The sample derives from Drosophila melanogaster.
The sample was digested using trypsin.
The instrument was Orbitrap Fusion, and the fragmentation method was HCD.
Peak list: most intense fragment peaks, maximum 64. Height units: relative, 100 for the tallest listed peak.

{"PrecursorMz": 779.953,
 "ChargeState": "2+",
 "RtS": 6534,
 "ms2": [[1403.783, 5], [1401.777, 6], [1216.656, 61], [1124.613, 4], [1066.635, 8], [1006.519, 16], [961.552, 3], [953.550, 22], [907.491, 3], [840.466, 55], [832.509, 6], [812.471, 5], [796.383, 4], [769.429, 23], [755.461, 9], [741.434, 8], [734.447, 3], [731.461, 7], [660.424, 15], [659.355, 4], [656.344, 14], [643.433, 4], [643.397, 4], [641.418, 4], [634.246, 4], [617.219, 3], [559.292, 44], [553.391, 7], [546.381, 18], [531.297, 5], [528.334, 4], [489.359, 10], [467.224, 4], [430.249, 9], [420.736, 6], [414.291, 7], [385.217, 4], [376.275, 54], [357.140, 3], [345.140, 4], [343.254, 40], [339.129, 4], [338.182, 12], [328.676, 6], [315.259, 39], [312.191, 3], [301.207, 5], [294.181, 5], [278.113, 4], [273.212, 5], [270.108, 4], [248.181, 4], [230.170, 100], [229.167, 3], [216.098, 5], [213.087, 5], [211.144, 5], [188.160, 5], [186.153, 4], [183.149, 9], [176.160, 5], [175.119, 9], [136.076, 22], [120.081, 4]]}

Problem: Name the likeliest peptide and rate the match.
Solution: [TMT6plex]-IPLPLTVEEYR, almost certain, 98%

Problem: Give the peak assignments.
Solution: 136.076: Imm-Y | 175.119: y1 | 230.170: tag ion | 294.181: internal-PLT-H2O | 312.191: internal-PLT | 315.259: a1 | 338.182: y2 | 343.254: b1 | 467.224: y3 | 553.391: b3 | 796.383: y6 | 1006.519: y8 | 1216.656: y10

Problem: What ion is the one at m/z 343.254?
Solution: m/z 343.254 corresponds to b1, i.e. the first residue (I), charge 1+.

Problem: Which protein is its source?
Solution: Protein retinal degeneration B (rdgB, P43125), residues 8 to 18.